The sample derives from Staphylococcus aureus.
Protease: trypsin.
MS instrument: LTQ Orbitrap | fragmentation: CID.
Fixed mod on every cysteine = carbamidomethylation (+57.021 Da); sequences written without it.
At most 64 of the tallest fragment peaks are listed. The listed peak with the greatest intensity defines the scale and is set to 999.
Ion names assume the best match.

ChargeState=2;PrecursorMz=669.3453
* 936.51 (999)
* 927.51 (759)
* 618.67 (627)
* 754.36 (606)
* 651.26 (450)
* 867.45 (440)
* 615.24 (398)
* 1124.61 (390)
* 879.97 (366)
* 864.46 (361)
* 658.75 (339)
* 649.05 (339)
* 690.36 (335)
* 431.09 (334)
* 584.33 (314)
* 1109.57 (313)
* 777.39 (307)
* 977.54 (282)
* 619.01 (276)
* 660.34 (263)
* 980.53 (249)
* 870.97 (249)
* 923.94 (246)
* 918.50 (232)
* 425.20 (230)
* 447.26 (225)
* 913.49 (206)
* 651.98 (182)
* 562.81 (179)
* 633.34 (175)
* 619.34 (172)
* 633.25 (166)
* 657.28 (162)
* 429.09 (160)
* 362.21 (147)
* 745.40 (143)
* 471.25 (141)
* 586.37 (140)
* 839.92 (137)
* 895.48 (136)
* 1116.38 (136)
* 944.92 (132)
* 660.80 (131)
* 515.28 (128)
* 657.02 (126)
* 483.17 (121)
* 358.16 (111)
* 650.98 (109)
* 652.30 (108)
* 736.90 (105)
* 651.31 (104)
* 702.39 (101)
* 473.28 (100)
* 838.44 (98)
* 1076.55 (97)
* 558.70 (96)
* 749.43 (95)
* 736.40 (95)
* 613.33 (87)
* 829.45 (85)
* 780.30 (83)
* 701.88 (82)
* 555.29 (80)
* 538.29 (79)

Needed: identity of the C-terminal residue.
K (lysine).

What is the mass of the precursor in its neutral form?
In daltons, 1336.676, from (m/z − 1.00728) × 2.

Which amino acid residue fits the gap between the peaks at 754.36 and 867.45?
That is a gap of 113.09, so it matches leucine or isoleucine (L/I) (residue mass 113.08).

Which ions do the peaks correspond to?
b3 358.16; y3 425.20; b4 471.25; y4 538.29; y9(2+) 555.29; b5 584.33; precursor-H2O(2+) 660.34; y6 754.36; y7 867.45; b8-H2O 895.48; b8 913.49; y8 980.53; b9 1076.55; y9 1109.57

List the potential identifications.
DIELLDTLYDK (0.99)

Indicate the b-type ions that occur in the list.
b3, b4, b5, b8 and b9.

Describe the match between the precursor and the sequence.
theoretical_mz=669.3454; error=-0.1 ppm.

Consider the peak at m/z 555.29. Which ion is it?
m/z 555.29 is y9(2+): the last 9 residues (ELLDTLYDK), charge 2+.

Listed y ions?
y3, y4, y6, y7, y8 and y9.